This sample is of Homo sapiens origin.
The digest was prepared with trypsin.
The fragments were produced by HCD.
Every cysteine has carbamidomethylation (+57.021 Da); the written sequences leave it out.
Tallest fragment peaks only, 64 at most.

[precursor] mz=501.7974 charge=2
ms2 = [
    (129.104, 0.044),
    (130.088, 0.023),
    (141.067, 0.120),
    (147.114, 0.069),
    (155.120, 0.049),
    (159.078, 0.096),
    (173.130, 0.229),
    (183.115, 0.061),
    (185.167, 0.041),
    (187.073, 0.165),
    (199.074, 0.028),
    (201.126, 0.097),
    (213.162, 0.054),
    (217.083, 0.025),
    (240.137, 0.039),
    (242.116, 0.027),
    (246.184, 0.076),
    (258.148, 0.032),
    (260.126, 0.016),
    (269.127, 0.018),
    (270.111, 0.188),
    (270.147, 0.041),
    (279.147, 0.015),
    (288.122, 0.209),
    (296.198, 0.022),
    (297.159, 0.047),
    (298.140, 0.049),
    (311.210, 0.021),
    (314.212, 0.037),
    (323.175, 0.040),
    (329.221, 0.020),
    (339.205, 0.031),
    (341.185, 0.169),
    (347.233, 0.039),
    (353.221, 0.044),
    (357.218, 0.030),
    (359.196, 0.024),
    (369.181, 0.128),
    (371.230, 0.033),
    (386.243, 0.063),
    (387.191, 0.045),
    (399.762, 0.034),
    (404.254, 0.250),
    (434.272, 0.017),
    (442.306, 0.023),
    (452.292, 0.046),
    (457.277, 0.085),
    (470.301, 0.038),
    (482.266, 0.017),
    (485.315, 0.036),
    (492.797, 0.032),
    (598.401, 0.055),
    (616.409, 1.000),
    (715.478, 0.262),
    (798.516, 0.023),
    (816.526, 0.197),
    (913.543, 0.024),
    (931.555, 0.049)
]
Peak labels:
147.114 y1 +K
246.184 y2 +V
347.233 y3 +T
404.254 y4 +G
616.409 y6 +IV
715.478 y7 +V
816.526 y8 +T
931.555 y9 +D
187.073 b2 +AD
288.122 b3 +T
387.191 b4 +V
129.104 y1-H2O
130.088 y1-NH3
329.221 y3-H2O
386.243 y4-H2O
485.315 y5-H2O
598.401 y6-H2O
798.516 y8-H2O
399.762 y8-H2O²⁺
913.543 y9-H2O
457.277 y9-H2O²⁺
270.111 b3-H2O
369.181 b4-H2O
482.266 b5-H2O
159.078 a2
260.126 a3
359.196 a4
492.797 parent-H2O²⁺
173.130 int TV-CO
183.115 int TV-H2O
185.167 int VI-CO
199.074 int DT-H2O
201.126 int TV
213.162 int VI
217.083 int DT
240.137 int VGT-H2O
258.148 int VGT
296.198 int TVI-H2O
314.212 int TVI
357.218 int VGTV
371.230 int IVGT
Candidate: ADTVIVGTVK - 99%
Modifications: none | Formula: C44H79N11O15 | Precursor error: +4.5 ppm | Bonds covered: 8 of 9 | Neutral mass: 1001.580 Da | Order taken from the database: I5-V6